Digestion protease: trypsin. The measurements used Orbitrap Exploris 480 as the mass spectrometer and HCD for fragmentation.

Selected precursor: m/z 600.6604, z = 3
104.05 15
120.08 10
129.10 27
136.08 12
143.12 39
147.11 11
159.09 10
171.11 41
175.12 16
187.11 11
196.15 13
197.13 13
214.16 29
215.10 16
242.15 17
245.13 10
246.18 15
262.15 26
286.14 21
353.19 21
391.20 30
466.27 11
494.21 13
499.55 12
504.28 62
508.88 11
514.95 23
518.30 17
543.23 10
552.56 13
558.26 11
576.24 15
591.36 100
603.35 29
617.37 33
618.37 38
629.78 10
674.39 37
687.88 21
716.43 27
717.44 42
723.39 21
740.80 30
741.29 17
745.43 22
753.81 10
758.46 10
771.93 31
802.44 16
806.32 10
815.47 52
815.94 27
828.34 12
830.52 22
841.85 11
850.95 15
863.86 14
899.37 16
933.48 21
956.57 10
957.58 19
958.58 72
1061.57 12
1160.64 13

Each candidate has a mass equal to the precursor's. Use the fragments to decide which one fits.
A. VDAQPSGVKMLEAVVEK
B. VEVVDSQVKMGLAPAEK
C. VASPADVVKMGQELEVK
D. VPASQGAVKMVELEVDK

C, VASPADVVKMGQELEVK. The b and y ions that match come to 4 for A, 2 for B, 11 for C and 4 for D.

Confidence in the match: confident
Identified fragments:
  171.11 b2
  143.12 a2
  617.37 y5
  771.93 y14^2
  129.10 y1-18
  514.95 y14^3
  723.39 y13^2
  933.48 y8
  687.88 y12^2
  802.44 y7
  850.95 y16^2
  104.05 M immonium
  246.18 y2
  1160.64 y10
  1061.57 y9
  147.11 y1